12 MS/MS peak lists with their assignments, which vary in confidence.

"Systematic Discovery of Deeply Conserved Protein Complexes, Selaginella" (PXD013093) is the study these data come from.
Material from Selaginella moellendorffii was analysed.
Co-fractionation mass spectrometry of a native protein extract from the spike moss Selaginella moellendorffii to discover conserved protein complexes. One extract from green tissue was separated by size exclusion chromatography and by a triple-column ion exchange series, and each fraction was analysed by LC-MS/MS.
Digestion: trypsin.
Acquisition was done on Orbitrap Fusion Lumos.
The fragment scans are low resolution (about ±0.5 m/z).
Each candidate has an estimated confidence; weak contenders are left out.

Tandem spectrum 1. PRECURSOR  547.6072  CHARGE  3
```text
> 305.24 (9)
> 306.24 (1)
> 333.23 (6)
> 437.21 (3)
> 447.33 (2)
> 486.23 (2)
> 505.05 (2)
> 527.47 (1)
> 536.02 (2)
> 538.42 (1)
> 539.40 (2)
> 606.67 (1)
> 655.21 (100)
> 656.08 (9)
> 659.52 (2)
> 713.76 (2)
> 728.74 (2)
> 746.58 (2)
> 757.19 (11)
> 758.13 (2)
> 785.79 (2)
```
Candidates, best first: {"AGGFPDPEIVHYNPK": 0.90}
PTMs: none
Precursor mass error: +0.2 ppm
Explained intensity: 80%
Cleavages seen: 2 of 14
Ions assigned: y11++ 655.21; y11+++ 437.21; y14++ +GGF 785.79; b4 333.23; a4 305.24; y13++ or y6 757.19

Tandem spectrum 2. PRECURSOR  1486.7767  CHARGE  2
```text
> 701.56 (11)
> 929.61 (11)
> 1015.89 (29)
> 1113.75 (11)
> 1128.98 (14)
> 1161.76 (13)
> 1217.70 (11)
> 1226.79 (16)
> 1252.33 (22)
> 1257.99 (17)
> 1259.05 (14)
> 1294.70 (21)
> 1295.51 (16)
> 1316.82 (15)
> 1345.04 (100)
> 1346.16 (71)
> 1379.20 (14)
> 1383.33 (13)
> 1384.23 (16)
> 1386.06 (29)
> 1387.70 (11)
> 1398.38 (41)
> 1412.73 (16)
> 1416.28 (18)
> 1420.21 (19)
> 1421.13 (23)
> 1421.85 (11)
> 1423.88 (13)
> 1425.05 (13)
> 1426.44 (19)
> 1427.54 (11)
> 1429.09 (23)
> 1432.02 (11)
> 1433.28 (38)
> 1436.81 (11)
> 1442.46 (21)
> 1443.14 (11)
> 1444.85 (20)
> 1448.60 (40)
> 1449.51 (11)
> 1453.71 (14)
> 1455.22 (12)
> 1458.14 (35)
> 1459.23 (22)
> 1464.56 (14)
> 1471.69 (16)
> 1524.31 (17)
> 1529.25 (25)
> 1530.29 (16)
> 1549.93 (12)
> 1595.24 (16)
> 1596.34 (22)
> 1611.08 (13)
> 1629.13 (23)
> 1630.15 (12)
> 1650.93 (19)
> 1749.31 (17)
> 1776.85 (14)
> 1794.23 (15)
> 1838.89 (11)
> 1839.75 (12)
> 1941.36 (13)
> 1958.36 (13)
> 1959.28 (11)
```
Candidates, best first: {"ALVSGWSDLGDDDLAISEISGGITNLLLK": 0.90}
PTMs: none
Precursor mass error: -0.1 ppm
Explained intensity: 35%
Cleavages seen: 8 of 28
Ions assigned: y10 1015.89; y11 +I 1128.98; y12 +E 1257.99; y13 +S 1345.04; y14 +I 1458.14; y15 +A 1529.25; b7 701.56; b9 +DL 929.61; b14 1444.85; b16 +AI 1629.13; b16-H2O 1611.08; y12 isotope 1259.05; y13 isotope 1346.16; y14 isotope 1459.23; y15 isotope 1530.29; b16 isotope 1630.15

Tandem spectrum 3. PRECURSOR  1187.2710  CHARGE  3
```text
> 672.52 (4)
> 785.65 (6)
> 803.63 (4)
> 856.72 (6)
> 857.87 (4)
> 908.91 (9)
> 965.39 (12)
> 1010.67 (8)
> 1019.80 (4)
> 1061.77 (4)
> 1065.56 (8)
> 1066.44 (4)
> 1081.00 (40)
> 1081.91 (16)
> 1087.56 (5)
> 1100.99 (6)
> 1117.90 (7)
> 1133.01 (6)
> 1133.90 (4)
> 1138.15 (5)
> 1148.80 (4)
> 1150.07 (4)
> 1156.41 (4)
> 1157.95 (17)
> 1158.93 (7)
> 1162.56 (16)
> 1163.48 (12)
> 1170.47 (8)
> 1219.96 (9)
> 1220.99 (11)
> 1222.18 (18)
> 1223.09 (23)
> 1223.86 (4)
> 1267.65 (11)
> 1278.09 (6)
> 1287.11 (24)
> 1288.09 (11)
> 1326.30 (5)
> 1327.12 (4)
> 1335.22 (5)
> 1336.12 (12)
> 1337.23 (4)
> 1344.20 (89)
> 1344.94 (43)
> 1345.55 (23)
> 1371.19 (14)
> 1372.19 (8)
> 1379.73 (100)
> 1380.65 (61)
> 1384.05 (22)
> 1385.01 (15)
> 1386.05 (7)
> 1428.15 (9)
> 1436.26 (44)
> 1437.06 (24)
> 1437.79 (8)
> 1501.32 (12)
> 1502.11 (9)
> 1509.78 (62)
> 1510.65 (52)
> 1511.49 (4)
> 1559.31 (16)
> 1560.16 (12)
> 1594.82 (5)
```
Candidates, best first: {"TTVAAVFIANEENATVLGIGADALMDAHELDFLK": 0.60}
Ions assigned: y9 1087.56; y17++ 908.91; y18++ +L 965.39; y22++ 1157.95; y23++ +E 1222.18; y24++ +E 1287.11; b8 803.63; b24-H2O++ 1162.56

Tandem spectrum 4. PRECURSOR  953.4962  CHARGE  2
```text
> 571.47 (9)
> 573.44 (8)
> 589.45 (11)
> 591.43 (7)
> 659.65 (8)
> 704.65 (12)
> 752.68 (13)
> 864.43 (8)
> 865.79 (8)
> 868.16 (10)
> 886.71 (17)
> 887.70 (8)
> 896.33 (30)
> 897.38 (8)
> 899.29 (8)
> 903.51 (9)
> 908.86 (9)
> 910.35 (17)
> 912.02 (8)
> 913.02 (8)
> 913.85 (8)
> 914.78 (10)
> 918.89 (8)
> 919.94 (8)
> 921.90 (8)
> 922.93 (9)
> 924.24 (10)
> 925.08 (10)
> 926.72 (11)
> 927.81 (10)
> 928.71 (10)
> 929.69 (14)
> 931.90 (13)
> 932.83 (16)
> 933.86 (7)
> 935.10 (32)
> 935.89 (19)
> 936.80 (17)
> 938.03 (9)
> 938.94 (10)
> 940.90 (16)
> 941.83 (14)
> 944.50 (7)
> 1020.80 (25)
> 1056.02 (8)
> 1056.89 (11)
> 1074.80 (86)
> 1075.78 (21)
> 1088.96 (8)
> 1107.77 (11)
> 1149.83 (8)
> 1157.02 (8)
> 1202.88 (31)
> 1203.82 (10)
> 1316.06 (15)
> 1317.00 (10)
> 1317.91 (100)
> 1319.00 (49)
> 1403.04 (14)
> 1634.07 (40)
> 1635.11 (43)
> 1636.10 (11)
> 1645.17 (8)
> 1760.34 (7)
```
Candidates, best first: {"DFAGSLIKPGVTTDEIDK": 0.90}
PTMs: none
Precursor mass error: +2.5 ppm
Explained intensity: 27%
Cleavages seen: 8 of 17
Ions assigned: y10 1074.80; y11 +K 1202.88; y12 +I 1316.06; y17++ 896.33; b6 591.43; b7 +I 704.65; b9 +KP 929.69; b14 1403.04; b16 +EI 1645.17; b17 +D 1760.34; b6-H2O 573.44; y10 isotope 1075.78; y11 isotope 1203.82; y12 isotope 1317.00

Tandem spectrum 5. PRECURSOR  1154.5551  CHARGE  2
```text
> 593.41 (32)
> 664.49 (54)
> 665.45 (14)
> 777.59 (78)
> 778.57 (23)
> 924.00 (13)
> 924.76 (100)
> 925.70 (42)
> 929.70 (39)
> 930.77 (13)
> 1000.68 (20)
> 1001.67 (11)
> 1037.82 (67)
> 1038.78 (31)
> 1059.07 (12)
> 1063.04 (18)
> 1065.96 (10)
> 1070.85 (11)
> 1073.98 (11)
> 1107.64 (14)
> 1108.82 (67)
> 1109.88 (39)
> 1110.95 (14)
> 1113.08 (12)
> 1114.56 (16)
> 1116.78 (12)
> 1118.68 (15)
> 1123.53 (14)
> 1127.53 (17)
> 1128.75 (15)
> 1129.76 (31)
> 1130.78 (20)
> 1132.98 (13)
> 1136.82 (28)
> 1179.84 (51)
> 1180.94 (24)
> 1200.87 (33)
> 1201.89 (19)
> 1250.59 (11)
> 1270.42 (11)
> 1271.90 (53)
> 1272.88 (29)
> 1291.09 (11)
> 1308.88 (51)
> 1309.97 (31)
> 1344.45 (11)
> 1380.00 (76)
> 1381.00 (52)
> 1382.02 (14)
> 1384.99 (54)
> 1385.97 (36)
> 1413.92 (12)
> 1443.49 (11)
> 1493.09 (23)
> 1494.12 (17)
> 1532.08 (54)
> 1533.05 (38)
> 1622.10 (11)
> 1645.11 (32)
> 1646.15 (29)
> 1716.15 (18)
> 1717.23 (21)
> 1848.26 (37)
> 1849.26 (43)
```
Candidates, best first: {"ALM(ox)EPEEIAEAALFLASDESR": 0.99}
PTMs: oxidation on M3
Precursor mass error: +0.7 ppm
Explained intensity: 82%
Cleavages seen: 12 of 20
From protein: Uncharacterized protein (SELMODRAFT_88869, D8R9B0)
Residues: 222-242
Organism: Selaginella moellendorffii
Ions assigned: y5 593.41; y6 +A 664.49; y7 +L 777.59; y8 +F 924.76; y9 +L 1037.82; y10 +A 1108.82; y11 +A 1179.84; y12 +E 1308.88; y13 +A 1380.00; y14 +I 1493.09; y15 +E 1622.10; y17 +PE 1848.26; b8 929.70; b9 +A 1000.68; b10 +E 1129.76; b11 +A 1200.87; b12 +A 1271.90; b13 +L 1384.99; b14 +F 1532.08; b15 +L 1645.11; b16 +A 1716.15; y6 isotope 665.45; y7 isotope 778.57; y8 isotope 925.70; b8 isotope 930.77; b9 isotope 1001.67; y9 isotope 1038.78; y10 isotope 1109.88; b10 isotope 1130.78; y11 isotope 1180.94; b11 isotope 1201.89; b12 isotope 1272.88; y12 isotope 1309.97; y13 isotope 1381.00; b13 isotope 1385.97; y14 isotope 1494.12; b14 isotope 1533.05; b15 isotope 1646.15; b16 isotope 1717.23; y17 isotope 1849.26

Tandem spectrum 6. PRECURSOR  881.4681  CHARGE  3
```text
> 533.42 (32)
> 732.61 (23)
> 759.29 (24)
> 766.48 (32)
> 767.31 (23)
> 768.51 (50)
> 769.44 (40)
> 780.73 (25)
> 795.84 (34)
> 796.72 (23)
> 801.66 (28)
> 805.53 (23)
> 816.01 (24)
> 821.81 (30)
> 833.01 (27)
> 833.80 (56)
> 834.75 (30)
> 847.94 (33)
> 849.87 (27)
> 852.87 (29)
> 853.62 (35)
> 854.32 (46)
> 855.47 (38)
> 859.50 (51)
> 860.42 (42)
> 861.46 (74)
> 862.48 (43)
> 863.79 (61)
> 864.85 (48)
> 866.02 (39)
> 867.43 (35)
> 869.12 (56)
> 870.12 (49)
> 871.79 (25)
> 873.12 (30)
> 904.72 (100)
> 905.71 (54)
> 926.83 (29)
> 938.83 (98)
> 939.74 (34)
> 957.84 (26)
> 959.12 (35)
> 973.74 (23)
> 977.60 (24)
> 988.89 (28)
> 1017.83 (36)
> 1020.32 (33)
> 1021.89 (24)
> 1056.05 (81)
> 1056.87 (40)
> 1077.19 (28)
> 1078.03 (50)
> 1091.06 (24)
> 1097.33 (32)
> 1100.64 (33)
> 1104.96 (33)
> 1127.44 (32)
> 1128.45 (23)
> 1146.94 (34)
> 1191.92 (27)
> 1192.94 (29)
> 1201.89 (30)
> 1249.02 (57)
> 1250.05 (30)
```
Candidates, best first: {"EINPNTVAVGPVFLSSLADNASLWK": 0.90}
PTMs: none
Precursor mass error: +2.8 ppm
Explained intensity: 20%
Cleavages seen: 8 of 24
Ions assigned: y4 533.42; y7 +DNA 833.80; y8 +A 904.72; y9 +L 1017.83; y10 +S 1104.96; b7 768.51; b20++ 1020.32; b24++ 1249.02; b10-H2O 977.60; y11 or b12 1191.92; y7 isotope 834.75

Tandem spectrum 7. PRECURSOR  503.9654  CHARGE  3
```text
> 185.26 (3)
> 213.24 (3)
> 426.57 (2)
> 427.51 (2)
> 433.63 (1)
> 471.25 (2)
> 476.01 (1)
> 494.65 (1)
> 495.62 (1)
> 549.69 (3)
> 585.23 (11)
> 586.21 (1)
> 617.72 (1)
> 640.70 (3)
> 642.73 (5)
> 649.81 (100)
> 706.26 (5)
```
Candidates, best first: {"VIEAM(ox)VPLLKPGAR": 0.90}
PTMs: oxidation on M5
Precursor mass error: -0.3 ppm
Explained intensity: 86%
Cleavages seen: 4 of 13
Ions assigned: y10++ 549.69; y11++ +A 585.23; y12++ +E 649.81; y13++ +I 706.26; y13+++ 471.25; b2 +VI 213.24; a2 185.26

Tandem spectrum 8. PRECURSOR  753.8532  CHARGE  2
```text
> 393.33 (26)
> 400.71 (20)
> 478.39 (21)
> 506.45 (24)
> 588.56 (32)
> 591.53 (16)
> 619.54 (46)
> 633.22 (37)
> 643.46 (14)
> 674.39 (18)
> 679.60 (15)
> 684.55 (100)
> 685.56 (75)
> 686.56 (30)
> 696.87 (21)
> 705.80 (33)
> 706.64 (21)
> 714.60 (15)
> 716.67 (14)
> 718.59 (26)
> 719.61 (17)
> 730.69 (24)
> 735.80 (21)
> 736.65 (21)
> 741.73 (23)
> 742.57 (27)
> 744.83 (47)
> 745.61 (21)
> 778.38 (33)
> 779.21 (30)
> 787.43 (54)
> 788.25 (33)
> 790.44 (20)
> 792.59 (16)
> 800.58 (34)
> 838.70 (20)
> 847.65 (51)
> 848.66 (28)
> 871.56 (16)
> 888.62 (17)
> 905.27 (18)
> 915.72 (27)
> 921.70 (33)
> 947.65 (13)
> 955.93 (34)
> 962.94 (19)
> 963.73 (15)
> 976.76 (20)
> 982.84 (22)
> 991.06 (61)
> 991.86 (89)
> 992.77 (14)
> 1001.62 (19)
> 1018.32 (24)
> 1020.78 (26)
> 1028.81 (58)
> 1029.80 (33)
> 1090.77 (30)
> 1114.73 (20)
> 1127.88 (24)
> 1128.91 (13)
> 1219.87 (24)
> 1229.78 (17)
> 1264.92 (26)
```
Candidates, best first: {"TGEENEEVLLDMK": 0.99}
PTMs: none
Precursor mass error: -0.1 ppm
Explained intensity: 23%
Cleavages seen: 9 of 12
Ions assigned: y3 +DMK 393.33; y4 +L 506.45; y5 +L 619.54; y6 +V 718.59; y7 +E 847.65; y8 +E 976.76; y9 +N 1090.77; y10 +E 1219.87; b8 888.62; b9 +L 1001.62; b10 +L 1114.73; b11 +D 1229.78; b6-NH3 643.46; b8-NH3 871.56; p-H2O++ 744.83; y7 isotope 848.66

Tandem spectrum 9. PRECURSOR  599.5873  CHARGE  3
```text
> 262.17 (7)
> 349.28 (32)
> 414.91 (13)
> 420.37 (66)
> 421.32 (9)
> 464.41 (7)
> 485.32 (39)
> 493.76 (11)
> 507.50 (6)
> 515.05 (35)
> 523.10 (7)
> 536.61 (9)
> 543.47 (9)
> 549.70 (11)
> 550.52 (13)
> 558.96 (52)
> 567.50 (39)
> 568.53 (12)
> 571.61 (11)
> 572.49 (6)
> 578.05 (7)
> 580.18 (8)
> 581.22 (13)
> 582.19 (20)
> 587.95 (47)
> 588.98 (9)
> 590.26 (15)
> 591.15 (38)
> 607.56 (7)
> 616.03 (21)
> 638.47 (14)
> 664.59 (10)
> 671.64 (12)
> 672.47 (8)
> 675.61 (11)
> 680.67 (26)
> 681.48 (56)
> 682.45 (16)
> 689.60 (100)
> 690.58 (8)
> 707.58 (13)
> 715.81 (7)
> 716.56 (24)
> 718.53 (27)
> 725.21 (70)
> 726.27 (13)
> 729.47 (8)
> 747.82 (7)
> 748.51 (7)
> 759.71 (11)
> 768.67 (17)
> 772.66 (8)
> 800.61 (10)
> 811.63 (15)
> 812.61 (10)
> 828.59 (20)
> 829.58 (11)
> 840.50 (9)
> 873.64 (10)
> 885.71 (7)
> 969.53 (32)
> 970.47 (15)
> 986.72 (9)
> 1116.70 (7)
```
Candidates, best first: {"AHANDESDEFNFASSR": 0.99}
PTMs: none
Precursor mass error: +0.2 ppm
Explained intensity: 55%
Cleavages seen: 8 of 15
From protein: Beta-fructofuranosidase (SELMODRAFT_161653, D8T759)
Residues: 423-438
Organism: Selaginella moellendorffii
Ions assigned: y3 +SSR 349.28; y4 +A 420.37; y5 +F 567.50; y6 +N 681.48; y7 +F 828.59; y7++ 414.91; b6 638.47; b8 +SD 840.50; b9 +E 969.53; b9++ 485.32; b10 +F 1116.70; b10++ 558.96; b11++ +N 616.03; b12++ +F 689.60; b13++ +A 725.21; b14++ +S 768.67; y13++ or b14-H2O++ 759.71; y4 isotope 421.32; y5 isotope 568.53; y6 isotope 682.45; y7 isotope 829.58; b9 isotope 970.47

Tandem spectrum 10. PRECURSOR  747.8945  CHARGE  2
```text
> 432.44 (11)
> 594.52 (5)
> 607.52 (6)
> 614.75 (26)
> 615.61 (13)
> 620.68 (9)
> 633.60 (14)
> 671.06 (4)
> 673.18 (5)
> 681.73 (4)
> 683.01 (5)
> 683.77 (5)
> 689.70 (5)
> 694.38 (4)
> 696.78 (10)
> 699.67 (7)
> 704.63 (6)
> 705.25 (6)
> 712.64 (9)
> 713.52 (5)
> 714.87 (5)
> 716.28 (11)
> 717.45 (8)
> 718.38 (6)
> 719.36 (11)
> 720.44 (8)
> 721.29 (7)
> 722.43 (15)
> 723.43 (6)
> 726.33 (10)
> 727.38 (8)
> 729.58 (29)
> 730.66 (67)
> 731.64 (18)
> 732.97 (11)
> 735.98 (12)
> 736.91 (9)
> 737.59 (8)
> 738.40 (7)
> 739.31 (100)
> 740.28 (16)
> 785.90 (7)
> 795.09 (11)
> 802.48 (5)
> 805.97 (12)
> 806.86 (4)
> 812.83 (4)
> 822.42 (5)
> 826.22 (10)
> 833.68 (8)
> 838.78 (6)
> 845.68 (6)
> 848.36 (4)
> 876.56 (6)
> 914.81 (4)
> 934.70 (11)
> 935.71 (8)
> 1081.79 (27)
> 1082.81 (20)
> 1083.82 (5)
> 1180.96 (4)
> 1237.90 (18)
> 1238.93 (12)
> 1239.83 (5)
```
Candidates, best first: {"EKGVFTNVTSPSTK": 0.99}
PTMs: none
Precursor mass error: +1.3 ppm
Explained intensity: 33%
Cleavages seen: 9 of 13
From protein: Sedoheptulose-1,7-bisphosphatase, chloroplastic (SELMODRAFT_105333, D8RQS9)
Residues: 238-251
Organism: Selaginella moellendorffii
Ions assigned: y4 432.44; y6 +TS 620.68; y7 +V 719.36; y8 +N 833.68; y9 +T 934.70; y10 +F 1081.79; y11 +V 1180.96; y12 +G 1237.90; y13++ +K 683.77; p-H2O++ 739.31; y9 isotope 935.71; y10 isotope 1082.81; y12 isotope 1238.93

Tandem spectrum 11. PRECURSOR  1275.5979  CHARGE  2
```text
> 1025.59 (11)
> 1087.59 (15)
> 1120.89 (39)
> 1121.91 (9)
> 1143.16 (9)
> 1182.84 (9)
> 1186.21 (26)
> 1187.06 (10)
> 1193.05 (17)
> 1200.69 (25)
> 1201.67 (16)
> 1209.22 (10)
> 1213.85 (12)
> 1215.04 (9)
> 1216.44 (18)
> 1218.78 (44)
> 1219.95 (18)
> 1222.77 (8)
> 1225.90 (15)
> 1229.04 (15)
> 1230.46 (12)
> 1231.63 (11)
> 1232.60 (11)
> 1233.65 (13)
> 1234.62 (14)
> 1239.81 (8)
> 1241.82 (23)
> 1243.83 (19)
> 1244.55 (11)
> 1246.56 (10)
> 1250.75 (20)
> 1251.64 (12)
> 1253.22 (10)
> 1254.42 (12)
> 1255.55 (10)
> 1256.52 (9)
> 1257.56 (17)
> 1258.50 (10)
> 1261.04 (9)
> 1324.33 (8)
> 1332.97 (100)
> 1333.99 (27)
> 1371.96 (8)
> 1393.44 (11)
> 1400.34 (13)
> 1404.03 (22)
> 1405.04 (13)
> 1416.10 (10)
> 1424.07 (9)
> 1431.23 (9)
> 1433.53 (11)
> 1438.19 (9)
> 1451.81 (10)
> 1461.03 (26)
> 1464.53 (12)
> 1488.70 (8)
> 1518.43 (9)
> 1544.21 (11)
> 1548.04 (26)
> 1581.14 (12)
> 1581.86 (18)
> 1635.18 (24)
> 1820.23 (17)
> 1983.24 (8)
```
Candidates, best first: {"GYM(ox)ISYGQSSGAPDPFTM(ox)SILAPK": 0.90}
PTMs: oxidation on M3 and oxidation on M18
Precursor mass error: -0.2 ppm
Explained intensity: 41%
Cleavages seen: 8 of 23
Ions assigned: y10 1120.89; y12 +PD 1332.97; y13 +A 1404.03; y14 +G 1461.03; y15 +S 1548.04; y16 +S 1635.18; y18 +GQ 1820.23; y19 +Y 1983.24; b12 1218.78; b12-H2O 1200.69; y10 isotope 1121.91; b12-H2O isotope 1201.67; b12 isotope 1219.95; y12 isotope 1333.99; y13 isotope 1405.04

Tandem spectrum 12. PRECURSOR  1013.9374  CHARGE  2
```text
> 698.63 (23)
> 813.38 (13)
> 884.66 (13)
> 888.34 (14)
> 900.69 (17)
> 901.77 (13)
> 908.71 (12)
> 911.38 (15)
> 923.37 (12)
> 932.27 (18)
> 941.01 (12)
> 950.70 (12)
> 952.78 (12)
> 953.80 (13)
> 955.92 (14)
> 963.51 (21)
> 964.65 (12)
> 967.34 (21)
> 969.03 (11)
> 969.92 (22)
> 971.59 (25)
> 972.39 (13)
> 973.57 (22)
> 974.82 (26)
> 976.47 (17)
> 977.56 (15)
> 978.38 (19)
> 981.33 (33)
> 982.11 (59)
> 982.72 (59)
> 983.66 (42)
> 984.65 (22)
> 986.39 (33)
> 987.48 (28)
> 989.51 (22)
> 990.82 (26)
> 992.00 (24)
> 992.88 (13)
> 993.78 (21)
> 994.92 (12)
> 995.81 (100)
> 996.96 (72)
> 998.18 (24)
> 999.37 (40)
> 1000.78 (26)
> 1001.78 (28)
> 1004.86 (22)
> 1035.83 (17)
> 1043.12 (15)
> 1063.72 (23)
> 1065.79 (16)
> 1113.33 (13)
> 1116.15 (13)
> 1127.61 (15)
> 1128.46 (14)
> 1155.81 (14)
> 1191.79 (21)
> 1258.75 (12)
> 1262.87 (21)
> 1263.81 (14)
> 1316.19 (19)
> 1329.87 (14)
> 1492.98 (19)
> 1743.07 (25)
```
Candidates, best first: {"FHADFM(ox)AQYSDYSVSSR": 0.90}
PTMs: oxidation on M6
Precursor mass error: +3.7 ppm
Explained intensity: 16%
Cleavages seen: 8 of 16
From protein: Aminotransferase class I/classII large domain-containing protein (SELMODRAFT_145611, D8RBH6)
Residues: 464-480
Organism: Selaginella moellendorffii
Ions assigned: y6 698.63; y7 +D 813.38; y8 +S 900.69; y9 +Y 1063.72; y10 +Q 1191.79; y11 +A 1262.87; y15 1743.07; b9 1127.61; b11 +SD 1329.87; b12 +Y 1492.98; y8 isotope 901.77; b9 isotope 1128.46; y11 isotope 1263.81